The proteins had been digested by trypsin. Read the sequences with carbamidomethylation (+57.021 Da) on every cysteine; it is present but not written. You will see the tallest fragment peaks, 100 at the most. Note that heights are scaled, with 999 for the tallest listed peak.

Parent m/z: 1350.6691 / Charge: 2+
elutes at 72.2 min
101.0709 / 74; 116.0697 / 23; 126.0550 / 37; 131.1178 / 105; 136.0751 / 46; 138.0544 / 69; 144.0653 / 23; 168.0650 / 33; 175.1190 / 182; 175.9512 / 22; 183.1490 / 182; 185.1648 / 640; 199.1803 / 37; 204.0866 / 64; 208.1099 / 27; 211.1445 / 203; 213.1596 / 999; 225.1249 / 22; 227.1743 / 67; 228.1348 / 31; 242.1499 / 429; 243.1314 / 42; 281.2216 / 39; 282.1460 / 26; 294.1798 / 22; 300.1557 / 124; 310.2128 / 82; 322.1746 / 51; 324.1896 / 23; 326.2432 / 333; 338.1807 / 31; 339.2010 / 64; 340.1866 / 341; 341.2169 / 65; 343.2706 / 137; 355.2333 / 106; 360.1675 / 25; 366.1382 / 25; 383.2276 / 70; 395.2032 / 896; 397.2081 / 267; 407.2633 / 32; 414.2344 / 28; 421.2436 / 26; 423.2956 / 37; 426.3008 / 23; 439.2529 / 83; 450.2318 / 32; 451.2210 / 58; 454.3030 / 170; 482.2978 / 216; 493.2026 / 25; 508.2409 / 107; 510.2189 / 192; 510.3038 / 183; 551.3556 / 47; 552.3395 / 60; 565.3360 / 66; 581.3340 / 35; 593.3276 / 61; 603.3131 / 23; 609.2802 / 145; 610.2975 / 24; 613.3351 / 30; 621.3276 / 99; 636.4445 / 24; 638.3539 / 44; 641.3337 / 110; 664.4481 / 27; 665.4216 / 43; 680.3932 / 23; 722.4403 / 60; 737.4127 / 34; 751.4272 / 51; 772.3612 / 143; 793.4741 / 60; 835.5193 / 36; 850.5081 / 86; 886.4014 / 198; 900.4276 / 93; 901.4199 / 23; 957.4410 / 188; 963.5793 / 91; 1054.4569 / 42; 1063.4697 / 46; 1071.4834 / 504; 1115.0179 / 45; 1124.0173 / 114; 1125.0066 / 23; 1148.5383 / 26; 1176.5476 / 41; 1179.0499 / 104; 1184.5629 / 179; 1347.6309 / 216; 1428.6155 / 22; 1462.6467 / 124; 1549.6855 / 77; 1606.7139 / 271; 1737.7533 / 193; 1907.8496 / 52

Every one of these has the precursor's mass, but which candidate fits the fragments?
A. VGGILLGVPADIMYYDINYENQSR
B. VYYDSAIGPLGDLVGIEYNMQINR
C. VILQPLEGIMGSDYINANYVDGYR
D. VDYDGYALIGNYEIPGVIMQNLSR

C.

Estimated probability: 0.99
Matched peaks: imm(Q) (101.0709), imm(Y) (136.0751), y1 (175.1190), int PL-CO (183.1490), a2 (185.1648), int IL-CO (199.1803), int PL (211.1445), b2 (213.1596), int LE-H2O (225.1249), int IL (227.1743), int IN (228.1348), int LQ (242.1499), int LE (243.1314), int LEG-H2O (282.1460), int LEG (300.1557), int PLE-H2O (322.1746), b3 (326.2432), y2 (338.1807), int LQP (339.2010), int PLE (340.1866), int ILQ (355.2333), y3 (395.2032), int PLEG (397.2081), b4 (454.3030), y4-NH3 (493.2026), b5 (551.3556), a6 (636.4445), int PLEGIM (641.3337), b6 (664.4481), y6 (772.3612), b7 (793.4741), b8 (850.5081), y7 (886.4014), y8 (957.4410), b9 (963.5793), y9-NH3 (1054.4569), y9 (1071.4834), y20-H2O++ (1115.0179), y20++ (1124.0173), y21-H2O++ (1179.0499), y10 (1184.5629), y11 (1347.6309), y12 (1462.6467), y13 (1549.6855), y14 (1606.7139), y15 (1737.7533), y17 (1907.8496)